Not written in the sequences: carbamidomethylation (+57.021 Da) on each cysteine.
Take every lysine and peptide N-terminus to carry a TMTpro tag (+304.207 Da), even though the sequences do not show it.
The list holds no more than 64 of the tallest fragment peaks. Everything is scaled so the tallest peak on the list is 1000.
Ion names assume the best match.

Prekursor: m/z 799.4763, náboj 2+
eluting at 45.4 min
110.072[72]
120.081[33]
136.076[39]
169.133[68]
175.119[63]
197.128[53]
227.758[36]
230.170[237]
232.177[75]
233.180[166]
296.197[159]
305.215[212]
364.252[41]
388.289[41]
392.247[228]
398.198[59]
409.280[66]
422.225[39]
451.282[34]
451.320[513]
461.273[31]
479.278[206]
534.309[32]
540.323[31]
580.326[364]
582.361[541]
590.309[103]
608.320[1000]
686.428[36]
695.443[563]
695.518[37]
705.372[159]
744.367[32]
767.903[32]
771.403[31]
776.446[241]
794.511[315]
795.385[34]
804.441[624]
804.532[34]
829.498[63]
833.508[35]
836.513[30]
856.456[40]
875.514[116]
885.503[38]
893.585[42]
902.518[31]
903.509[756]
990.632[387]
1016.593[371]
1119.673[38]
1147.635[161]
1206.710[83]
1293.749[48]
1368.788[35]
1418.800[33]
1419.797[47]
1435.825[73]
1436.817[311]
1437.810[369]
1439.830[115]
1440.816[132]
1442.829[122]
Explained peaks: 451.32 = y1 +K, 582.36 = y2 +M, 695.44 = y3 +I, 794.51 = y4 +V, 893.59 = y5 +V, 990.63 = y6 +P, 1119.67 = y7 +E, 1206.71 = y8 +S, 392.25 = b1 +S, 479.28 = b2 +S, 608.32 = b3 +E, 705.37 = b4 +P, 804.44 = b5 +V, 903.51 = b6 +V, 1016.59 = b7 +I, 1147.64 = b8 +M, 590.31 = b3-H2O, 885.50 = b6-H2O, 364.25 = a1, 451.28 = a2, 580.33 = a3, 776.45 = a5, 875.51 = a6, 169.13 = PV-CO internal, 197.13 = PV internal, 296.20 = PVV internal, 409.28 = PVVI internal, 540.32 = PVVIM internal, 305.22 = whole tag
Proposed peptides:
* SSEPVVIMK (confidence 99%)
Modifications: only the fixed ones
Protein match: Proliferation marker protein Ki-67 (MKI67, P46013)
Location: 3041-3049
Protein's organism: Homo sapiens
Residues the ladder does not order: none

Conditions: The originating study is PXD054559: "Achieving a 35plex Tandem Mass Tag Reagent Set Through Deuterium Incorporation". The origin of the sample is Homo sapiens. Sample conditions: material: cells. Cleavage enzyme: trypsin. Fragmented using HCD.